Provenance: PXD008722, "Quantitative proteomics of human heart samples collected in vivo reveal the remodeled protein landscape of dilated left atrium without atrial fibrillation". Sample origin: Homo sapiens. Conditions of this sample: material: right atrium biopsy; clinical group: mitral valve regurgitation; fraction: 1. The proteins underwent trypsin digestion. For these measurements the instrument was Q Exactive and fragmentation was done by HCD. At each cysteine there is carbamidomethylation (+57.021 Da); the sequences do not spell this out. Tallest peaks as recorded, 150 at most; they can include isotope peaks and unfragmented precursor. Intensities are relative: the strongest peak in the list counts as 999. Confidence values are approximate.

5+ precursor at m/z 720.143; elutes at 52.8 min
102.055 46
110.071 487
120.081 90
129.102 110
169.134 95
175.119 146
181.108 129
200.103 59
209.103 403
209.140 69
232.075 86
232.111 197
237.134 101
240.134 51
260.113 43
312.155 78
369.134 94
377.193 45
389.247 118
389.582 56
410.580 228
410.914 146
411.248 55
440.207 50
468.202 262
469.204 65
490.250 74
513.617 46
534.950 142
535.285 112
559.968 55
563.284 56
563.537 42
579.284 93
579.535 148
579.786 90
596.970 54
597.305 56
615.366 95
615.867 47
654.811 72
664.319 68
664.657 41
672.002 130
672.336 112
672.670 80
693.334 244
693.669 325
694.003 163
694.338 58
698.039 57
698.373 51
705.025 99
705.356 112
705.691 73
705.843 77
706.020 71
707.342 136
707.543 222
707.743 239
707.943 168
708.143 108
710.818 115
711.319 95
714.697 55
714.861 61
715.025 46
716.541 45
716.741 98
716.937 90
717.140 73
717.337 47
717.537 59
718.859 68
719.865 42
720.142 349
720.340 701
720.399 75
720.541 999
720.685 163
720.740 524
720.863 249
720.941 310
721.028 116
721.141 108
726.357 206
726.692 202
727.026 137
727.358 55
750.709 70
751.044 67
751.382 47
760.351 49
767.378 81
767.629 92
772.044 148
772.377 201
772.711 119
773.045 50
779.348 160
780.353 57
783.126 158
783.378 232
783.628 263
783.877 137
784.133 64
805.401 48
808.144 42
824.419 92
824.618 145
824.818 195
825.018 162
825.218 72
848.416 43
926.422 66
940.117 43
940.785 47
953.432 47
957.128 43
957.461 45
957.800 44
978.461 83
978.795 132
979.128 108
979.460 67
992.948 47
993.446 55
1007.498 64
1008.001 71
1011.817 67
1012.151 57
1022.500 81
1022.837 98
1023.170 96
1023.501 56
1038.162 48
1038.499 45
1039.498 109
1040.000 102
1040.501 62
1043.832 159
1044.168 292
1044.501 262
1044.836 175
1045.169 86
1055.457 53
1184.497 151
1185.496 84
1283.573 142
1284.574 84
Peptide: HACVPVDFEEVHVSSN(deam)ADEEDIRNAIM(ox)AIRR
Reliability: very likely
Modified residues: deamidation on N16 and oxidation on M27
Elemental formula: C150H238N46O53S2
Calculated mass: 3595.6784 Da
Intensity explained: 63%
Backbone bonds with an ion: 15 of 30
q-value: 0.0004
From protein: Isocitrate dehydrogenase [NAD] subunit gamma, mitochondrial (IDH3G, P51553)
Species: Homo sapiens
Neutral mass: 3595.679 Da
Order not shown by the fragments: H1-A2, P5-V6, S14-N16, A17-D18, E19-D21, I22-R30
Peak annotations:
- immonium E, 102.055
- immonium H, 110.071
- immonium F, 120.081
- y1, 175.119
- a2, 181.108
- b2, 209.103
- int. VH-CO, 209.140
- int. AC, 232.075
- int. VH, 237.134
- int. PVD, 312.155
- b3, 369.134
- y10 3+, 410.580
- y10 3+ 13C, 410.914
- y10 3+ 13C2, 411.248
- a4, 440.207
- b4, 468.202
- b4 13C, 469.204
- y13 3+, 534.950
- y13 3+ 13C, 535.285
- y15 3+, 596.970
- y15 3+ 13C, 597.305
- y10 2+, 615.366
- y10 2+ 13C, 615.867
- b6, 664.319
- y18 3+, 693.334
- y18 3+ 13C, 693.669
- y18 3+ 13C2, 694.003
- y18 3+ 13C3, 694.338
- parent-CH4SO 5+, 707.342
- parent-CH4SO 5+ 13C, 707.543
- parent-CH4SO 5+ 13C2, 707.743
- parent-CH4SO 5+ 13C3, 707.943
- b12 2+, 710.818
- b12 2+ 13C, 711.319
- parent-H2O 5+, 716.541
- parent-NH3 5+, 716.741
- parent-NH3 5+ 13C, 716.937
- parent-NH3 5+ 13C2, 717.140
- parent-NH3 5+ 13C3, 717.337
- parent 5+, 720.142
- parent 5+ 13C, 720.340
- parent 5+ 13C2, 720.541
- parent 5+ 13C3, 720.740
- y19 3+, 726.357
- y19 3+ 13C, 726.692
- y19 3+ 13C2, 727.026
- y19 3+ 13C3, 727.358
- b13 2+, 760.351
- y20 3+, 772.044
- y20 3+ 13C, 772.377
- y20 3+ 13C2, 772.711
- y20 3+ 13C3, 773.045
- b7, 779.348
- b7 13C, 780.353
- b8, 926.422
- y24 3+, 940.117
- y25 3+, 978.461
- y25 3+ 13C, 978.795
- y25 3+ 13C2, 979.128
- y25 3+ 13C3, 979.460
- y18-CH4SO 2+, 1007.498
- y18-CH4SO 2+ 13C, 1008.001
- y18 2+, 1039.498
- y18 2+ 13C, 1040.000
- y18 2+ 13C2, 1040.501
- y27 3+, 1043.832
- y27 3+ 13C, 1044.168
- y27 3+ 13C2, 1044.501
- y27 3+ 13C3, 1044.836
- b9, 1055.457
- b10, 1184.497
- b10 13C, 1185.496
- b11, 1283.573
- b11 13C, 1284.574